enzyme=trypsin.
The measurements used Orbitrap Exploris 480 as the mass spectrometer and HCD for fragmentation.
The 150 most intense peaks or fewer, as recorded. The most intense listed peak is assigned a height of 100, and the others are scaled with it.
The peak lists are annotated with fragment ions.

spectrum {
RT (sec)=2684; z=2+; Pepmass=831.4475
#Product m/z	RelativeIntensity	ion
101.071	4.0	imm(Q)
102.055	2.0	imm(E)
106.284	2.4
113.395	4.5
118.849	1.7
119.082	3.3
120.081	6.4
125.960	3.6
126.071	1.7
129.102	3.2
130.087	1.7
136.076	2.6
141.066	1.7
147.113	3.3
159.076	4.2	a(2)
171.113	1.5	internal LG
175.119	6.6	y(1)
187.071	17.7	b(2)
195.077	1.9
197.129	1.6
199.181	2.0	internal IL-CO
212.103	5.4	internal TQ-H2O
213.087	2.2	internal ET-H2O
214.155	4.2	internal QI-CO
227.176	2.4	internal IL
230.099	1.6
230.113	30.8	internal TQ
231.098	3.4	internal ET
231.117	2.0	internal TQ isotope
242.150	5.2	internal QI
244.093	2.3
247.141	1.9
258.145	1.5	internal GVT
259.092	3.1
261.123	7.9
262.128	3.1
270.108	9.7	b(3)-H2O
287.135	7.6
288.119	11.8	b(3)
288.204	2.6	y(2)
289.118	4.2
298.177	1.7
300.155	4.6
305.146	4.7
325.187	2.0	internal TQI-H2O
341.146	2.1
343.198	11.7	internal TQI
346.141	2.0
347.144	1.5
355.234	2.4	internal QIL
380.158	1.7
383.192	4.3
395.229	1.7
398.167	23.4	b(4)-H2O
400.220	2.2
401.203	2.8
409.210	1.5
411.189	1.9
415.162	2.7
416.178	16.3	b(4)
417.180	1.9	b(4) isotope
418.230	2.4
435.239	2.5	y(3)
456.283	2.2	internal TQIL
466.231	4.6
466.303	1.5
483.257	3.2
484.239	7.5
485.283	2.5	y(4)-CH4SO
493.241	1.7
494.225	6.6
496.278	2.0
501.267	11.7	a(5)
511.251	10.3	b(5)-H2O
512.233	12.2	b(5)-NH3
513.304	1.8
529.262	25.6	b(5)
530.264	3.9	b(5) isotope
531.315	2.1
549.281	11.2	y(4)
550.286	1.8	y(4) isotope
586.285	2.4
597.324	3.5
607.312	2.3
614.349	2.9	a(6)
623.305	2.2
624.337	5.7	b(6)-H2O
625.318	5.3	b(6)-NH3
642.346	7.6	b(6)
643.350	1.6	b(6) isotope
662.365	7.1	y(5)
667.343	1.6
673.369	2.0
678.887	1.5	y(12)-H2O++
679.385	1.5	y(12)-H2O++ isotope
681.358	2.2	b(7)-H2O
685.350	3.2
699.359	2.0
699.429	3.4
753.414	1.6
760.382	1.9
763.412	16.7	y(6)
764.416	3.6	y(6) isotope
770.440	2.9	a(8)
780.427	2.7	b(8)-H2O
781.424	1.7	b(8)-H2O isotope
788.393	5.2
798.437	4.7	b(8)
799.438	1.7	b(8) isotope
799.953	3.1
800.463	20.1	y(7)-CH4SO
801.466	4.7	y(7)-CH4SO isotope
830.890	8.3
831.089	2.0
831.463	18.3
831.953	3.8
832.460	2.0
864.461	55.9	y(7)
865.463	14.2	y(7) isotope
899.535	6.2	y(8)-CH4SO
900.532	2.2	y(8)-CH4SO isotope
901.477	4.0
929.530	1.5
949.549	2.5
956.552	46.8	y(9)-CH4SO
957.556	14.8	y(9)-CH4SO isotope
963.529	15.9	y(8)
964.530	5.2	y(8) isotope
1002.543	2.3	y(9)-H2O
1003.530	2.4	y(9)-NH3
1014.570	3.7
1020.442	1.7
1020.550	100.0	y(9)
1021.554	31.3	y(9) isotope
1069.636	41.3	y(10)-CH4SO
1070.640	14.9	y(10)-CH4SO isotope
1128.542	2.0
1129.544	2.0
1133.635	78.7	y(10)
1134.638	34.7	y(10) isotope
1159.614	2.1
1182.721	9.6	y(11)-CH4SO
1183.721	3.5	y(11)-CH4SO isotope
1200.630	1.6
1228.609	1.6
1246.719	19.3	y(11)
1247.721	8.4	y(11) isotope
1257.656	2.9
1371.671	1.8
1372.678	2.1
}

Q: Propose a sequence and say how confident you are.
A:
* GETQILGVTTLNM(ox)LR, 0.99

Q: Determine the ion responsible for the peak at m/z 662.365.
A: m/z 662.365 = y(5); the last 5 residues (LNMLR), charge 1+.

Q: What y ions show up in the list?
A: y1, y2, y3, y4, y5, y6, y7, y8, y9, y10 and y11.

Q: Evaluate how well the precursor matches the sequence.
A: The calculated m/z comes out at 831.4482, for an error of -0.8 ppm.

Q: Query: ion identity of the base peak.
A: m/z 1020.550 represents y(9), namely the last 9 residues (GVTTLNMLR), charge 1+.